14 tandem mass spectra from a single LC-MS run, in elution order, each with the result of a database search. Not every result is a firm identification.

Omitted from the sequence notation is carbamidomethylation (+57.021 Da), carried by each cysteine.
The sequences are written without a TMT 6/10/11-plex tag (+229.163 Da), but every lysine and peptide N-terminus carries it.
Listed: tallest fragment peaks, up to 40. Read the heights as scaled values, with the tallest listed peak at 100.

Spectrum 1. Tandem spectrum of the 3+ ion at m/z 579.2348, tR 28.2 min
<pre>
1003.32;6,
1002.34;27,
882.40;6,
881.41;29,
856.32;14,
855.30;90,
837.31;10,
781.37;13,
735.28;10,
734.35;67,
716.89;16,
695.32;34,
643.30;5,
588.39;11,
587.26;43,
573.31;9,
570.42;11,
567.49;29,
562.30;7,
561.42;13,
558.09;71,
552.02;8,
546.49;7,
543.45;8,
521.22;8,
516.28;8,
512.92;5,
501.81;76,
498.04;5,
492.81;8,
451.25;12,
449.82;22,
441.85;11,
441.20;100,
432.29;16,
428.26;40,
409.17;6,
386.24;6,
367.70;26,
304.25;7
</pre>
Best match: GANDFM[Oxidation]CDEM[Oxidation]ER (99%)
Calculated mass: 1734.6850 Da
Error: -1.4 ppm
Matched intensity: 76%
Cleavages seen: 7 of 11
Annotation: 441.20: b6^2, 855.30: y6, 501.81: y7^2, 734.35: b5, 587.26: b4, 428.26: y6^2, 695.32: y5, 881.41: b6, 1002.34: y7, 367.70: b5^2, 432.29: b6-H2O^2, 716.89: b10^2, 856.32: y6 iso1, 781.37: b11^2, 451.25: y3, 588.39: b4 iso1, 735.28: b5 iso1, 837.31: y6-H2O, 573.31: p-H2O^3, 521.22: b7^2, 492.81: y7-H2O^2, 304.25: y2, 1003.32: y7 iso1, 882.40: b6 iso1, 643.30: b9^2

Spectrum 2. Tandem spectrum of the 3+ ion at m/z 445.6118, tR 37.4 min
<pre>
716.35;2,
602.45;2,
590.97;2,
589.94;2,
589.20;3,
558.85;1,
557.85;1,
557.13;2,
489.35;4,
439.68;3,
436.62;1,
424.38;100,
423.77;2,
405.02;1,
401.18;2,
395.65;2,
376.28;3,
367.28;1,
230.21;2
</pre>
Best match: RAM[Oxidation]EILK (75%); RAM[Oxidation]ELLK (15%)
These differ only by I and L, which have the same mass.
Annotation, taking the likeliest candidate: 489.35: y2, 376.28: y1

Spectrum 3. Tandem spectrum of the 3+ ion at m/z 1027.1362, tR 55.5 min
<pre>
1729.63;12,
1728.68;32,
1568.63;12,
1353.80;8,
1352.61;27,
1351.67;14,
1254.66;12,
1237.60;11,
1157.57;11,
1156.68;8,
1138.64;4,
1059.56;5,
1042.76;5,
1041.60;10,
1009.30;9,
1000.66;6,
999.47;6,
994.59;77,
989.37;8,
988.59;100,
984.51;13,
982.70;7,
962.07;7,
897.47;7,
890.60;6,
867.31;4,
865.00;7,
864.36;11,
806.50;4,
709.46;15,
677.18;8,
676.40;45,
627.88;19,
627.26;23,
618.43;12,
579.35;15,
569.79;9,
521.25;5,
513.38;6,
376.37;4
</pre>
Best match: EAYSGCSGPVDSECPPPPSS[Phospho]PVHK (85%); EAYSGCSGPVDSECPPPPS[Phospho]SPVHK (10%)
The fragments leave the site open.
Calculated mass: 3078.3870 Da
Error: -0.1 ppm
Matched intensity: 61%
Cleavages seen: 13 of 23
Annotation, taking the likeliest candidate: 994.59: p-H3PO4^3, 676.40: y10^2, 1728.68: b14, 1352.61: b11 or b23^2, 709.46: y4, 1351.67: y10, 984.51: b7, 1729.63: b14 iso1, 1254.66: y9, 1568.63: b13, 864.36: y13^2, 1157.57: y8, 1237.60: b10, 1041.60: b8, 569.79: b9^2, 1156.68: y9-H3PO4, 962.07: b16^2, 897.47: b6, 513.38: y2, 999.47: y17-H3PO4^2, 1042.76: b8 iso1, 521.25: b8^2, 1059.56: y8-H3PO4, 376.37: y1, 1138.64: b9

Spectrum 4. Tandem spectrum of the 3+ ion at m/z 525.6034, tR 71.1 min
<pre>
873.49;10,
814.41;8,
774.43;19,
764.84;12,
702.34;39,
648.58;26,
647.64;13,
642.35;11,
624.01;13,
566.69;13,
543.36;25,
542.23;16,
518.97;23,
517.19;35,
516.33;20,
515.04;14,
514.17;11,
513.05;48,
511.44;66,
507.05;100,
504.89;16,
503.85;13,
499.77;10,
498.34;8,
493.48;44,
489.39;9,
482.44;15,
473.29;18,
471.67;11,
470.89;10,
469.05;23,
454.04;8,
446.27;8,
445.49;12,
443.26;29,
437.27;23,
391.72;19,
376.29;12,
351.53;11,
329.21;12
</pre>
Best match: DVLGCVCVNPGR (90%)
Calculated mass: 1573.7908 Da
Error: -1.5 ppm
Matched intensity: 25%
Cleavages seen: 5 of 11
Annotation: 702.34: y6, 517.19: b7^2, 443.26: y4, 437.27: b6^2, 774.43: b5, 542.23: y5, 566.69: y10^2 or b8^2, 624.01: b9^2, 329.21: y3, 873.49: b6

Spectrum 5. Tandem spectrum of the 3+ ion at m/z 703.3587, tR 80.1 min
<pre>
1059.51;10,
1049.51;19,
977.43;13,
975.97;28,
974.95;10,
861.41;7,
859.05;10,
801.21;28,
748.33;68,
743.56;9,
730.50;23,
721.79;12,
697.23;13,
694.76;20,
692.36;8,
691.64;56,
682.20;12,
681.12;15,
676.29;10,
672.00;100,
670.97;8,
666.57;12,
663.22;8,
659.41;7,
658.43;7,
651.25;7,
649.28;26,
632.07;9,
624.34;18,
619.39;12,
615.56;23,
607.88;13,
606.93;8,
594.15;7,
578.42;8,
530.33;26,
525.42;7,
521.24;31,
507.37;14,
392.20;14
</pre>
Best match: YLIGSGDNPTIVQEGCR (99%)
Calculated mass: 2107.0571 Da
Error: -1.3 ppm
Matched intensity: 59%
Cleavages seen: 8 of 16
Annotation: 672.00: b11-H2O^2, 748.33: y6, 521.24: y4, 649.28: y5, 530.33: y9^2, 730.50: b12^2, 615.56: b10-H2O^2, 1049.51: b8, 624.34: b10^2, 681.12: b11^2, 392.20: y3, 619.39: b3, 676.29: b4, 1059.51: y9, 578.42: y10-H2O^2, 659.41: b4-NH3, 861.41: y7, 658.43: b4-H2O, 525.42: b8^2

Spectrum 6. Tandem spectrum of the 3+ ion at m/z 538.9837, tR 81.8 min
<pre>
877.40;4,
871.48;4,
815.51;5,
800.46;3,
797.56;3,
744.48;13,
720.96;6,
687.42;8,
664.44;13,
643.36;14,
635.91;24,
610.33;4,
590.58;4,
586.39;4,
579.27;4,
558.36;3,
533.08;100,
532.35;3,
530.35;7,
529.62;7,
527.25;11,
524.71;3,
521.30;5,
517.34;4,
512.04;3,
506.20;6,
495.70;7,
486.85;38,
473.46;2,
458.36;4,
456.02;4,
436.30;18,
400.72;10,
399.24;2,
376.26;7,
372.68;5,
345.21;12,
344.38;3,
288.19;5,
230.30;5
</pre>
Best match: TQVELATGQLGLR (99%)
Calculated mass: 1613.9304 Da
Error: -0.7 ppm
Matched intensity: 76%
Cleavages seen: 10 of 12
Annotation: 533.08: p-H2O^3, 486.85: b7^2, 635.91: b10^2, 436.30: b6^2, 643.36: y6, 664.44: b11^2, 744.48: y7, 345.21: y3, 400.72: b5^2, 687.42: b4, 530.35: a3, 720.96: b12^2, 372.68: y7^2, 288.19: y2, 815.51: y8, 871.48: b6, 586.39: y5, 458.36: y4, 800.46: b5, 558.36: b3

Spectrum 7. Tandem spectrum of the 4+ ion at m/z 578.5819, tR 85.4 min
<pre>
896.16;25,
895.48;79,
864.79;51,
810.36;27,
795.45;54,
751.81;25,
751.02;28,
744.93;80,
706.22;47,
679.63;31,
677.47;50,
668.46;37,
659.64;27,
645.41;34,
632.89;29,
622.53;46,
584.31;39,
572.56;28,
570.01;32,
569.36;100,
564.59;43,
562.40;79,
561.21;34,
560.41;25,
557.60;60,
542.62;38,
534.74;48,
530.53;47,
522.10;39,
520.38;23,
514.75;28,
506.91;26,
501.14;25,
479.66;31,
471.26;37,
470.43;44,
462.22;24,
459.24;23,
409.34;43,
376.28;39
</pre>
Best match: IQIPAAPIREEAAAEIPHR (99%)
Calculated mass: 2310.3011 Da
Error: -1.1 ppm
Matched intensity: 26%
Cleavages seen: 5 of 18
Annotation: 744.93: y13^2, 895.48: b15^2, 795.45: b13^2, 864.79: y16^2, 409.34: y3, 522.10: y4, 584.31: b3, 751.02: b12-H2O^2

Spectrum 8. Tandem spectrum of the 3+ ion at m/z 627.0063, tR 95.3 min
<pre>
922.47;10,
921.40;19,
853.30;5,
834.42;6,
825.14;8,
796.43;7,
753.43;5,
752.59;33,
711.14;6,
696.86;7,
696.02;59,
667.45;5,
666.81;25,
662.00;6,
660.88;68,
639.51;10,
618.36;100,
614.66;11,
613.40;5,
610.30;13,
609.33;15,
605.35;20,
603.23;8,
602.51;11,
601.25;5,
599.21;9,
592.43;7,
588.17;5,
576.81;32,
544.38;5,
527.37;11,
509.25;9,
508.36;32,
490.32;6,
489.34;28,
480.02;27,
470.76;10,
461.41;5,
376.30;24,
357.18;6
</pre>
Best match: CSEEVSPMQLIK (90%)
Calculated mass: 1877.9997 Da
Error: -1.4 ppm
Matched intensity: 35%
Cleavages seen: 5 of 11
Annotation: 696.02: b10^2, 752.59: b11^2, 489.34: y2, 480.02: y6^2, 376.30: y1, 921.40: b6, 602.51: y3, 922.47: b6 iso1, 639.51: b9^2, 490.32: y2 iso1, 834.42: b5, 588.17: b3-H2O, 461.41: b6^2

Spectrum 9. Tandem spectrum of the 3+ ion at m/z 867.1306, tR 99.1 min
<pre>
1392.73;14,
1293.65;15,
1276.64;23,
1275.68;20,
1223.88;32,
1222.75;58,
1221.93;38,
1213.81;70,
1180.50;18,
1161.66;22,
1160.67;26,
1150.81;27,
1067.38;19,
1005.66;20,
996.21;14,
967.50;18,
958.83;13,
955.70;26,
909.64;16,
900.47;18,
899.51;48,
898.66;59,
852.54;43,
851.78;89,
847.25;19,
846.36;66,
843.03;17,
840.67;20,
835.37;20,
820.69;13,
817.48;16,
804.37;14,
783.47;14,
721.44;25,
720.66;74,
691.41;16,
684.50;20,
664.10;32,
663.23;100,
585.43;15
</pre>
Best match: AAVNVVDFDDKYIVSASGDR (90%)
Calculated mass: 2598.3695 Da
Error: +0.2 ppm
Matched intensity: 41%
Cleavages seen: 9 of 19
Annotation: 663.23: y10^2, 851.78: y13^2, 720.66: y11^2, 898.66: b7 or b12^2, 1160.67: b9, 1161.66: b9 iso1, 1275.68: b10, 684.50: b5, 967.50: y9, 691.41: y7, 585.43: b4, 783.47: b6, 804.37: y8, 958.83: y15^2

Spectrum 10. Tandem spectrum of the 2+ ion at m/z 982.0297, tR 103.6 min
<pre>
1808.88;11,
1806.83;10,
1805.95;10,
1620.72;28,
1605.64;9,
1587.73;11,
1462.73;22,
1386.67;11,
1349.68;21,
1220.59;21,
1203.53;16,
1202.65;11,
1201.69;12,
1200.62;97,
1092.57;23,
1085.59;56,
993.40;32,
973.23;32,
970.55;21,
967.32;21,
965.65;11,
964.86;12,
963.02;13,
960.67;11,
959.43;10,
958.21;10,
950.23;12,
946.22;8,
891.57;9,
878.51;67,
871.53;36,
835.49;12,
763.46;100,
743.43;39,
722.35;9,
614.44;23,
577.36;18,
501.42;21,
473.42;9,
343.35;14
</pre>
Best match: ISALEQVDDWSNK (99%)
Calculated mass: 1962.0464 Da
Error: -0.8 ppm
Matched intensity: 80%
Cleavages seen: 10 of 12
Annotation: 763.46: y4, 1200.62: b9, 878.51: y5, 1085.59: b8, 743.43: b5, 871.53: b6, 993.40: y6, 973.23: p-H2O^2, 1620.72: y12, 1092.57: y7, 614.44: b4, 1462.73: y10, 970.55: b7, 1220.59: y8, 1349.68: y9, 501.42: b3, 577.36: y3, 1203.53: y8-NH3, 343.35: b1, 1201.69: b9 iso1, 1386.67: b10, 1587.73: b12, 473.42: a3

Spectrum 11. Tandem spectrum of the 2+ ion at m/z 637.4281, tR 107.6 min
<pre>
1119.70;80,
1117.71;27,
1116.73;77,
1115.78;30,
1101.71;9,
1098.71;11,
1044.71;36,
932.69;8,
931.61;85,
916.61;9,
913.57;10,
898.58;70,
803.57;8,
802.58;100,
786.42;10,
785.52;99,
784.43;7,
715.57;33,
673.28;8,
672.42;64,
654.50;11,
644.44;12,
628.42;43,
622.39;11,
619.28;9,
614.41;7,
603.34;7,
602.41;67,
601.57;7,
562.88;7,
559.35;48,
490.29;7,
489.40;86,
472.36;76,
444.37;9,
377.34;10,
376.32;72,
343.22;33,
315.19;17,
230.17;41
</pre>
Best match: LESLILK (99%)
Calculated mass: 1272.8423 Da
Error: -0.5 ppm
Matched intensity: 73%
Cleavages seen: 6 of 6
Annotation: 802.58: y5, 785.52: b5, 489.40: y2, 931.61: y6, 472.36: b2, 376.32: y1, 898.58: b6, 602.41: y3, 672.42: b4, 559.35: b3, 628.42: p-H2O^2, 343.22: b1, 715.57: y4, 315.19: a1, 644.44: a4, 654.50: b4-H2O, 377.34: y1 iso1, 913.57: y6-H2O, 786.42: b5 iso1, 444.37: a2, 803.57: y5 iso1, 673.28: b4 iso1, 932.69: y6 iso1, 490.29: y2 iso1, 603.34: y3 iso1, 784.43: y5-H2O

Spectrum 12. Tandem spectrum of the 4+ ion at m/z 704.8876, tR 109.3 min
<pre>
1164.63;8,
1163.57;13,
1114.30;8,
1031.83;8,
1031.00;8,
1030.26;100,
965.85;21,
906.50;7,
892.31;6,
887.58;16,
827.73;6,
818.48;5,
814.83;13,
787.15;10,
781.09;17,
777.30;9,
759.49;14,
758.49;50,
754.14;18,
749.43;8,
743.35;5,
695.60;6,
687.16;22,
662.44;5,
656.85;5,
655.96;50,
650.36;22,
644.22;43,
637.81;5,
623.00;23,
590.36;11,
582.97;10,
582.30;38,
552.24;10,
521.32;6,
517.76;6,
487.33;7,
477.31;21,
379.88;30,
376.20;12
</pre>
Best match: FGDLDEQEFVYKEPAITK (99%)
Calculated mass: 2815.5252 Da
Error: -1.4 ppm
Matched intensity: 76%
Cleavages seen: 12 of 17
Annotation: 1030.26: b13^2, 758.49: y5, 655.96: b9^2, 582.30: b8^2, 379.88: y5^2, 623.00: y7^2, 965.85: b12^2, 477.31: y2, 754.14: y9^2, 887.58: y6, 759.49: y5 iso1, 1163.57: b8, 376.20: y1, 590.36: y3, 787.15: b11^2, 552.24: y10^3, 777.30: b5, 1164.63: b8 iso1, 1114.30: b15^2, 749.43: a5, 906.50: b6, 517.76: b7^2, 521.32: a3, 892.31: y11^2, 827.73: y10^2, 637.81: y12^3, 818.48: y10-H2O^2, 662.44: b4

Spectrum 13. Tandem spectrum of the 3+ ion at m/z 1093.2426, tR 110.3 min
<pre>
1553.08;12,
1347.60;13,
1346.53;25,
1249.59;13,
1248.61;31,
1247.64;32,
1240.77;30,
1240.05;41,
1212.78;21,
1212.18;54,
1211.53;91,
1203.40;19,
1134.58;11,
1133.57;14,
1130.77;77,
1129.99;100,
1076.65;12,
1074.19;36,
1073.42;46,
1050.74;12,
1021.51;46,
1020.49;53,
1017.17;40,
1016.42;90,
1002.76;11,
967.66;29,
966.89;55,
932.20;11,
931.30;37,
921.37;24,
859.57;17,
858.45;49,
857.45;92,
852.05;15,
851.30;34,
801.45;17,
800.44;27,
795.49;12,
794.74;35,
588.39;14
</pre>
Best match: EKITAQSIEELCAVNLYGPDAQVDR (90%)
Calculated mass: 3276.7066 Da
Error: -0.2 ppm
Matched intensity: 62%
Cleavages seen: 10 of 24
Annotation: 1129.99: b16^2, 857.45: y8, 1211.53: b17^2, 1016.42: b14^2, 966.89: b13^2, 1020.49: y9, 858.45: y8 iso1, 1073.42: b15^2, 1240.05: b18^2, 931.30: b12^2, 794.74: b10^2, 851.30: b11^2, 1247.64: y11, 1248.61: y11 iso1, 800.44: y7, 801.45: y7 iso1, 1133.57: y10, 588.39: y5, 1134.58: y10 iso1

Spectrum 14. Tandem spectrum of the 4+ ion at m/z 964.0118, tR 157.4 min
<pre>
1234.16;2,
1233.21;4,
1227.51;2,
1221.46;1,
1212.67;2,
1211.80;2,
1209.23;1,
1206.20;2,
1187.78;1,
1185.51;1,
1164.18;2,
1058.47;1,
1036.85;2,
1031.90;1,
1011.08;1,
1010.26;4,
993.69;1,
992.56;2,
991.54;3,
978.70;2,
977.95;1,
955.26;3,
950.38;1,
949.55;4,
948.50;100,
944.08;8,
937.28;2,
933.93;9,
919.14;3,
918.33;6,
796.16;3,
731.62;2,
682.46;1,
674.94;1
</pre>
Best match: AFAMIIDKLEEDINSSM[Oxidation]TNSTAASRPPVTLR (60%)
Annotation: 1010.26: y19^2, 991.54: b7, 796.16: b10^2, 978.70: y9-H2O, 992.56: b7 iso1

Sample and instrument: Biological source: Homo sapiens. Conditions of this sample: fraction: 5. Peptides were produced with trypsin as the protease. Instrument used: Orbitrap Fusion Lumos. Fragmentation used: CID. The fragment scans are low resolution (about ±0.5 m/z).